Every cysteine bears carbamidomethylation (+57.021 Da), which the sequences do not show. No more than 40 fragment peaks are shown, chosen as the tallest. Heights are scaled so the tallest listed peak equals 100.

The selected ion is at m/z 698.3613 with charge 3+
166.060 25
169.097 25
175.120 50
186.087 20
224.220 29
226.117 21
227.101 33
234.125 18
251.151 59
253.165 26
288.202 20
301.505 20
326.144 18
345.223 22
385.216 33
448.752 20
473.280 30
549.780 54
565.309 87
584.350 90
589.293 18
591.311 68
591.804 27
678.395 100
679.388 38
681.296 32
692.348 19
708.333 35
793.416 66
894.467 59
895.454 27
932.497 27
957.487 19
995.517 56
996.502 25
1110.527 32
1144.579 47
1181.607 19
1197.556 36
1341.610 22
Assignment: LRDAKPAGSSDTTDLGYAVR, probability 0.99
PTMs: none
Molecular formula: C88H145N27O32
Monoisotopic mass: 2092.0549 Da
Mass error: +3.4 ppm
Explained intensity: 59%
Bonds covered: 12 of 19
Organism: Streptomyces peucetius
Residues whose order the peaks leave open: L1-D3, A4-K5, P6-A7, G8-S9, G16-Y17, A18-V19
Peak identities:
169.10,int(PA)
175.12,y1
226.12,int(PAG)
253.17,b2-NH3
345.22,y3
385.22,b3
448.75,b9++
549.78,b11++
565.31,y5
584.35,b5
678.40,y6
692.35,precursor-H2O+++
708.33,b14++
793.42,y7
894.47,y8
995.52,y9
1110.53,y10
1181.61,b12-H2O
1197.56,y11
1341.61,y13

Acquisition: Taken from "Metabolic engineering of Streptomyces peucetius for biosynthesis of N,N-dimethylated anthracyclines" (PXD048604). The origin of the sample is Streptomyces peucetius subsp. caesius. Proteins were digested with trypsin. The measurements used Q Exactive HF as the mass spectrometer and HCD for fragmentation.